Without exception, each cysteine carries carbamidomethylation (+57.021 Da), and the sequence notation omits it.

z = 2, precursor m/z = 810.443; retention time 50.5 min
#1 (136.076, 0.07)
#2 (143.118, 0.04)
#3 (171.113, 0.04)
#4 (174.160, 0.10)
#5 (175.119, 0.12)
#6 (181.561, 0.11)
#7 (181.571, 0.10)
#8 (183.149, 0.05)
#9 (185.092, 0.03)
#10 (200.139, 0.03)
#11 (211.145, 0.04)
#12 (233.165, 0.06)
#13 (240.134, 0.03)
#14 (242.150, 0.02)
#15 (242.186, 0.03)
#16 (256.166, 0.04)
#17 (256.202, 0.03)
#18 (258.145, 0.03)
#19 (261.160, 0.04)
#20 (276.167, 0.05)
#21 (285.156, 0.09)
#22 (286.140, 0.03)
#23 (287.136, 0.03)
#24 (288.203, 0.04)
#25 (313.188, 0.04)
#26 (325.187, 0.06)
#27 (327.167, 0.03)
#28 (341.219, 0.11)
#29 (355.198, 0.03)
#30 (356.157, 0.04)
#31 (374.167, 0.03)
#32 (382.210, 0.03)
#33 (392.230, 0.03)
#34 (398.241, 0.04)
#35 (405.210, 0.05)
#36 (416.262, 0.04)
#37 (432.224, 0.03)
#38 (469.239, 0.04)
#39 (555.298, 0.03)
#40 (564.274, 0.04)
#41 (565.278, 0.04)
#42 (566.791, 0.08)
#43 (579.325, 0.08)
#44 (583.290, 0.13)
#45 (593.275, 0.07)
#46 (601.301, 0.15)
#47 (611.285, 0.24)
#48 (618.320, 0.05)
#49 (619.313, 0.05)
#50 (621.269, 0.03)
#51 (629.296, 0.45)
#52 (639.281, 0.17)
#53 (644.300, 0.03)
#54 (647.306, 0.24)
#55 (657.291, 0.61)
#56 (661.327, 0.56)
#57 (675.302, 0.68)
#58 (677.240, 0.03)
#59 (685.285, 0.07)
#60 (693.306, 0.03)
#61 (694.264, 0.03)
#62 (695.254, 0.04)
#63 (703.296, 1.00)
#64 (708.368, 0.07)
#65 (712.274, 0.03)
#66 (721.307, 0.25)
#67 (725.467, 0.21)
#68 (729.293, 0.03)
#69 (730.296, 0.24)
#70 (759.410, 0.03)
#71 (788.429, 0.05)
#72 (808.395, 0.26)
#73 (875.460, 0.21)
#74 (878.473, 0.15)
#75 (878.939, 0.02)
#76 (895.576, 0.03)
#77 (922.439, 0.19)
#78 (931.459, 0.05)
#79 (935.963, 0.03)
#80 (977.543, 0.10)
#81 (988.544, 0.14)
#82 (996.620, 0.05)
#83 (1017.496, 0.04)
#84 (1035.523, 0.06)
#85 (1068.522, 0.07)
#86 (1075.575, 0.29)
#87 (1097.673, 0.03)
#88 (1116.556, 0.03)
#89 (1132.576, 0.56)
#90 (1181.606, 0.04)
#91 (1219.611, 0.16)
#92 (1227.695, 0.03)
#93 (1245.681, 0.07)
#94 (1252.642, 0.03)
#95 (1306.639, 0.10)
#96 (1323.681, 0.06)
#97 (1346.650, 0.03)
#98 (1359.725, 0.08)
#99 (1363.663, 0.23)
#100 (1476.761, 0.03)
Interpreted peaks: y1+ at 175.119, y2+ at 276.167, y3+ at 405.210, y5+ at 618.320, y6+ at 788.429, y7+ at 875.460, y8+ at 988.544, y9+ at 1075.575, y10+ at 1245.681, y11+ at 1359.725, b2+ at 261.160, y5-NH3+ at 601.301, a2+ at 233.165, immonium K(ac) at 143.118
Likeliest peptide: LFNK[+42.0106]SLSK[+42.0106]NVETR
Confidence in the match: low, 40%
Lower-ranked matches: none in contention
Measured neutral mass: 1618.871 Da

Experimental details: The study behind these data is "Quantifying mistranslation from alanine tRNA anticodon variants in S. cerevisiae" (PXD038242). The sample originates from Saccharomyces cerevisiae. Recorded for this sample: material: cells; medium: medium lacking leucine and uracil. Proteins were cut into peptides with trypsin. Instrument = Orbitrap Eclipse; fragmentation = HCD.